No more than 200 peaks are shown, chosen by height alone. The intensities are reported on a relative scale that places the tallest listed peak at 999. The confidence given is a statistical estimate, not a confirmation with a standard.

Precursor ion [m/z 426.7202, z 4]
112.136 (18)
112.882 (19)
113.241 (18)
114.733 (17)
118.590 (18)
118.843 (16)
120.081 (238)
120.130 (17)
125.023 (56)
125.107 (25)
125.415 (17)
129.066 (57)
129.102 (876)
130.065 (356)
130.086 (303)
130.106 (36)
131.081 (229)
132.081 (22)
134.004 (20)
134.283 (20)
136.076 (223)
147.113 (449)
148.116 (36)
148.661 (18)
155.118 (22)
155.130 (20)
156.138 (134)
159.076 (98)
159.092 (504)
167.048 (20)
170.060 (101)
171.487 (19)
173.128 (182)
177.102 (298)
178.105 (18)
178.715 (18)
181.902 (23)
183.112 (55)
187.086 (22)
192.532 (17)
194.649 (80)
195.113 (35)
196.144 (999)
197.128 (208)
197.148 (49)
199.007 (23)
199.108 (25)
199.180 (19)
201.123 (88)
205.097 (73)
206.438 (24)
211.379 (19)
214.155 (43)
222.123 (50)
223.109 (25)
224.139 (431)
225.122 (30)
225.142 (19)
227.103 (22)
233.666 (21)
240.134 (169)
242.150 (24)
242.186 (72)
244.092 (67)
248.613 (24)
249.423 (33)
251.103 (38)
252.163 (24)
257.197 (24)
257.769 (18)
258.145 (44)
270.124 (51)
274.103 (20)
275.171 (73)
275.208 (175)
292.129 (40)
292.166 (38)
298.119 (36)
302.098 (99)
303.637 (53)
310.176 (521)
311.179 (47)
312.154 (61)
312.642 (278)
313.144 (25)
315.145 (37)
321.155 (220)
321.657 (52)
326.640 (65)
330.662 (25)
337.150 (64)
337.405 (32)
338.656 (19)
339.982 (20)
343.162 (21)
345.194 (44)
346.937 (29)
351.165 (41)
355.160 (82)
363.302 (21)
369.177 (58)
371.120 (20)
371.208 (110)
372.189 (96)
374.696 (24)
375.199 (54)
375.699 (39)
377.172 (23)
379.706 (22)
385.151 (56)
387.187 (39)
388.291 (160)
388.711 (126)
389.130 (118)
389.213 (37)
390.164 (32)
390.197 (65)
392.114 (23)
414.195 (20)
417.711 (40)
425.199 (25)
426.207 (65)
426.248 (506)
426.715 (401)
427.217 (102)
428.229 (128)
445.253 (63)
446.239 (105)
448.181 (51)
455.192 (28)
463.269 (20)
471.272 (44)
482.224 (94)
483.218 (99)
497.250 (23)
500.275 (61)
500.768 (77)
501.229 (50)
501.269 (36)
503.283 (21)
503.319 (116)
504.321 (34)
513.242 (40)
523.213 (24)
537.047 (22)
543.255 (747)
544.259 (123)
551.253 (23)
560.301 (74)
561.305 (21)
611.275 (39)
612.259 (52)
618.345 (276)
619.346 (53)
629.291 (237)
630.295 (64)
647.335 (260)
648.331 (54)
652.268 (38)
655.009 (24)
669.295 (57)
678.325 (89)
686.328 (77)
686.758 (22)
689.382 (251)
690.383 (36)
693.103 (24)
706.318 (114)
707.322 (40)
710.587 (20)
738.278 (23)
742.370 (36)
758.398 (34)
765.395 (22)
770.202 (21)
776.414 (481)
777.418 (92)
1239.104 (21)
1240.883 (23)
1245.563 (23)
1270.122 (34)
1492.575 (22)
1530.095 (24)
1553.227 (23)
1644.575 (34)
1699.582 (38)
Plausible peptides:
1) EKNQ[Deamidated]WQLSADDLKK: moderate, 65%
2) EKN[Deamidated]QWQLSADDLKK: very low, 25%
3) EKNQWQ[Deamidated]LSADDLKK: very low, 5%
The peaks do not settle the modification site.
Organism: Homo sapiens | Observed mass: 1702.852 Da
Assigned peaks, taking the likeliest candidate: 129.10 y1-H2O, 130.09 y1-NH3, 130.11 y1-H2O 13C, 147.11 y1, 148.12 y1 13C, 159.09 imm(W), 194.65 y3²⁺, 240.13 b2-H2O, 252.16 y4²⁺, 257.20 y2-H2O, 258.15 b2, 274.10 SAD internal, 275.21 y2, 302.10 ADD internal, 345.19 y6²⁺, 355.16 b3-NH3, 372.19 b3, 379.71 y7-H2O²⁺, 387.19 LSAD internal, 388.29 y3, 388.71 y7²⁺, 389.13 SADD internal, 389.21 y7²⁺ 13C, 428.23 WQL internal, 445.25 y8²⁺, 483.22 b4-H2O, 500.28 y9-H2O²⁺, 500.77 y9-NH3²⁺, 501.23 b4, 501.27 y9-NH3²⁺ 13C, 503.32 y4, 504.32 y4 13C, 618.35 y5, 619.35 y5 13C, 669.30 b5-H2O, 689.38 y6, 690.38 y6 13C, 758.40 y7-H2O, 776.41 y7, 777.42 y7 13C

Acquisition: Sampled organism(s): Homo sapiens. The enzyme used for digestion was trypsin. The experiment used HCD for fragmentation.